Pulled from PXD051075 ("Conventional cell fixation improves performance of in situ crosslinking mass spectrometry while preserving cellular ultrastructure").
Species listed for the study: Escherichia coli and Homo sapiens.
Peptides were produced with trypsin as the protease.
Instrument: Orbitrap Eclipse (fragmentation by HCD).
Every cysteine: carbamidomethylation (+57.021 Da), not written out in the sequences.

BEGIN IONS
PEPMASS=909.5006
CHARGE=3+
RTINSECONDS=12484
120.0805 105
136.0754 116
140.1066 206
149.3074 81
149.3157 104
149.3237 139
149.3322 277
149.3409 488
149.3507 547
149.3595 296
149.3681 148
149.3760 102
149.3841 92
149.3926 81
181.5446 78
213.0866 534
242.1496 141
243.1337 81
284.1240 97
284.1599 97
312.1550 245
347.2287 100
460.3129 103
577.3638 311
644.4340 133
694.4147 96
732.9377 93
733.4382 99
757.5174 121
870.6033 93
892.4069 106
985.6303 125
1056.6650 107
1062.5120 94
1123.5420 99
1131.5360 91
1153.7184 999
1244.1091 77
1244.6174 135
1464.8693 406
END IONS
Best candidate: GAIETYQEVASLPDVPADLLK(prop)LSLK, 90%
Formula: C124H204N28O40 | Calculated mass: 2725.4790 Da | Precursor mass error: +0.4 ppm | Bond coverage: 12 of 24 | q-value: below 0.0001 | Organism: Homo sapiens | Precursor neutral mass: 2725.480 Da | Order taken from the database: G1-I3, E4-E8, V9-A10, S11-L12, P13-V15, S23-K25
Peaks accounted for: 347.2287 y3 | 460.3129 y4 | 644.4340 y5 | 757.5174 y6 | 870.6033 y7 | 985.6303 y8 | 1056.6650 y9 | 1153.7184 y10 | 577.3638 y10++ | 1464.8693 y13 | 732.9377 y13++ | 242.1496 b3 | 892.4069 b8 | 1062.5120 b10 | 1131.5360 b11-H2O | 1244.6174 b12-H2O | 213.0866 int PD | 243.1337 int IE | 284.1240 int PAD | 312.1550 int PDV | 694.4147 int PADLLK(prop) | 136.0754 imm(Y) | 733.4382 y13++ isotope